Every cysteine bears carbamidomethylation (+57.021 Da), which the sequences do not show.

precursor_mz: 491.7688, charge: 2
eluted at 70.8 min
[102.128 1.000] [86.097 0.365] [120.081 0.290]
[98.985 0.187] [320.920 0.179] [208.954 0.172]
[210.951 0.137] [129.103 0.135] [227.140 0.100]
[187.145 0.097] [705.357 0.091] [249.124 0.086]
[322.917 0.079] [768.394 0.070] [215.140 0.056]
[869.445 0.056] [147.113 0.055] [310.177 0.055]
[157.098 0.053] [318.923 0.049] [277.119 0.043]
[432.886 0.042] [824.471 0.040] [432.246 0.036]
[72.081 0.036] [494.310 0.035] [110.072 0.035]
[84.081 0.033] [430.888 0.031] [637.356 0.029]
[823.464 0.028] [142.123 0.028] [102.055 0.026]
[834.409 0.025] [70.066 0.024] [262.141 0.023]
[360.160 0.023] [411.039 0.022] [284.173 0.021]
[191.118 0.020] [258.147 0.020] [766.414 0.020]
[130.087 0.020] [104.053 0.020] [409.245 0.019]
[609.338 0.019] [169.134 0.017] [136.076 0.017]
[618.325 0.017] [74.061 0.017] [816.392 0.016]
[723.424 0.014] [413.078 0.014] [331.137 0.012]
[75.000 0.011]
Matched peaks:
- y1, 147.113
- y2, 310.177
- y3, 409.245
- y5, 637.356
- y6, 768.394
- y7, 869.445
- b2, 215.140
- y1-18, 129.103
- y1-17, 130.087
- a2, 187.145
- int MDI, 360.160
- V immonium, 72.081
- T immonium, 74.061
- K-17 immonium, 84.081
- L/I immonium, 86.097
- M immonium, 104.053
- Y immonium, 136.076
Sequence: LTMDIVYK [99%]
PTMs: none; Intensity explained: 26%; Backbone bonds with an ion: 6 of 7; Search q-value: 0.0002; Protein: Hemelipoglycoprotein, putative (IscW_ISCW012424, B7QGE3); Residues: 1038-1045; Protein's organism: Ixodes scapularis; Neutral mass: 981.523 Da; Residues whose order the peaks leave open: D4-I5

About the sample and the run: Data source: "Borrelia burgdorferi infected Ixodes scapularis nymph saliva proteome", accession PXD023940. Sample details: organism: Ixodes scapularis; material: saliva. Protein digestion was performed with trypsin. Mass spectrometer: Q Exactive.